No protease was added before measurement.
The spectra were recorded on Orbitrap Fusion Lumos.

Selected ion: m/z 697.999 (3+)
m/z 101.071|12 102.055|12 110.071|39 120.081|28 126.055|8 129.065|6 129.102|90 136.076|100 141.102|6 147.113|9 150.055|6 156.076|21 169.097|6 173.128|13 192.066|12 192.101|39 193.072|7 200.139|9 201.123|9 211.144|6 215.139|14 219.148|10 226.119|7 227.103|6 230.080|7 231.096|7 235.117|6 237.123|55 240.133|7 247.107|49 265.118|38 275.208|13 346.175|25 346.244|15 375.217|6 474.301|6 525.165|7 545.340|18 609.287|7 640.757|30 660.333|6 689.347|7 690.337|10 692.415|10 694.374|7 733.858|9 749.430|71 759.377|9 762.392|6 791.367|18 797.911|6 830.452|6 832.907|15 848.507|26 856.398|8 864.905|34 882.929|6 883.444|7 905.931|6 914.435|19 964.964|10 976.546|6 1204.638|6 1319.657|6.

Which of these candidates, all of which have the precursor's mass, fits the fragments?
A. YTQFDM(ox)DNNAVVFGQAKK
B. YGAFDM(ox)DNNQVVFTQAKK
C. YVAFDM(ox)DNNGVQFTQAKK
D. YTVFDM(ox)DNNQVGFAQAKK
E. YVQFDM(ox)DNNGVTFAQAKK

Which one? D, YTVFDM(ox)DNNQVGFAQAKK.

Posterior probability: 99%
Fragment annotation: 147.113 (y1), 275.208 (y2), 346.244 (y3), 474.301 (y4), 545.340 (y5), 692.415 (y6), 749.430 (y7), 375.217 (y7²⁺), 848.507 (y8), 976.546 (y9), 1204.638 (y11), 1319.657 (y12), 660.333 (y12²⁺), 733.858 (y13²⁺), 791.367 (y14²⁺), 864.905 (y15²⁺), 914.435 (y16²⁺), 964.964 (y17²⁺), 265.118 (b2), 129.102 (y1-H2O), 832.907 (y15-CH4SO²⁺), 856.398 (y15-NH3²⁺), 905.931 (y16-NH3²⁺), 247.107 (b2-H2O), 346.175 (b3-H2O), 237.123 (a2), 173.128 (internal-TV-CO), 200.139 (internal-AK), 201.123 (internal-TV), 525.165 (internal-FDM(ox)D), 101.071 (immonium Q), 120.081 (immonium F), 136.076 (immonium Y)